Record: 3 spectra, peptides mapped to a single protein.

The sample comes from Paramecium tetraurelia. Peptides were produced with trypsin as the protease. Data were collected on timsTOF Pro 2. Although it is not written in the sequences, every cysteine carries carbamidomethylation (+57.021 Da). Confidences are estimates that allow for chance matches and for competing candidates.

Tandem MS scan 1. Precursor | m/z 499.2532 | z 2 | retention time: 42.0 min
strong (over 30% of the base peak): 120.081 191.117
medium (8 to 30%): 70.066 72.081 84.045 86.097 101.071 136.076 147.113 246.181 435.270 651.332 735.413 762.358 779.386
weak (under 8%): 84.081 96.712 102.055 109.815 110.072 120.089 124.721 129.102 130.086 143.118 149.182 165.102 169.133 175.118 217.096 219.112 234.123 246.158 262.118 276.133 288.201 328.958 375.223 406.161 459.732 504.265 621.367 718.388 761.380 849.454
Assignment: AFQFEEVK [99%]
Ions assigned: 147.113 y1; 246.181 y2; 375.223 y3; 504.265 y4; 651.332 y5; 779.386 y6; 219.112 b2; 129.102 y1-H2O; 130.086 y1-NH3; 761.380 y6-H2O; 762.358 y6-NH3; 191.117 a2; 276.133 int. FQ; 406.161 int. FEE; 72.081 immonium V; 84.045 immonium E-H2O; 84.081 immonium K-NH3; 101.071 immonium Q; 102.055 immonium E; 120.081 immonium F
Probably co-isolated: FNNSVFIR [z=2] - 175.118 y1; 262.118 b2; 288.201 y2; 435.270 y3; 621.367 y5; 735.413 y6; 849.454 y7

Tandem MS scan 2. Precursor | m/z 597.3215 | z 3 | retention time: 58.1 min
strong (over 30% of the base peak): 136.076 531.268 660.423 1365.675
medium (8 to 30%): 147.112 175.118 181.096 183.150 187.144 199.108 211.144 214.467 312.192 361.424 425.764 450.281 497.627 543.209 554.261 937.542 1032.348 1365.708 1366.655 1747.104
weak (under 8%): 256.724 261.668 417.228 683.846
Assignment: LPTIPSDENYPIFKR [99%]
Ions assigned: 175.118 y1; 450.281 y3; 660.423 y5; 1365.675 y11; 211.144 b2; 312.192 b3; 183.150 a2; 181.096 int. PT-H2O; 199.108 int. PT; 136.076 immonium Y

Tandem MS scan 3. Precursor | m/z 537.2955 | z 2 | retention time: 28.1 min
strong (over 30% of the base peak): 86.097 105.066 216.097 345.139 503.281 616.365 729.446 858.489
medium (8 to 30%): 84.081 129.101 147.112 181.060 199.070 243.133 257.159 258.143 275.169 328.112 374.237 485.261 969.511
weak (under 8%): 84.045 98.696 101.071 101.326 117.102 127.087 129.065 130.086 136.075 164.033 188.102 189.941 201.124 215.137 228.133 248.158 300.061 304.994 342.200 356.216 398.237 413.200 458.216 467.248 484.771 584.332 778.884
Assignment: SQEIIEVQK [99%]
Ions assigned: 147.112 y1; 275.169 y2; 374.237 y3; 503.281 y4; 616.365 y5; 729.446 y6; 858.489 y7; 216.097 b2; 345.139 b3; 129.101 y1-H2O; 130.086 y1-NH3; 257.159 y2-H2O; 258.143 y2-NH3; 484.771 y8-H2O++; 485.261 y8-NH3++; 199.070 b2-NH3; 328.112 b3-NH3; 188.102 a2; 215.137 int. EI-CO; 228.133 int. VQ; 243.133 int. EI; 342.200 int. IEV; 356.216 int. EII; 84.045 immonium E-H2O; 84.081 immonium K-NH3; 86.097 immonium L/I; 101.071 immonium Q

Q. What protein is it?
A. SH2 domain-containing protein (GSPATT00016879001, A0DHH5).

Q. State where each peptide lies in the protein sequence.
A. LPTIPSDENYPIFKR (101-115), SQEIIEVQK (282-290), AFQFEEVK (302-309).

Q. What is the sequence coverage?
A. That is 32 of 467 residues, so 7%.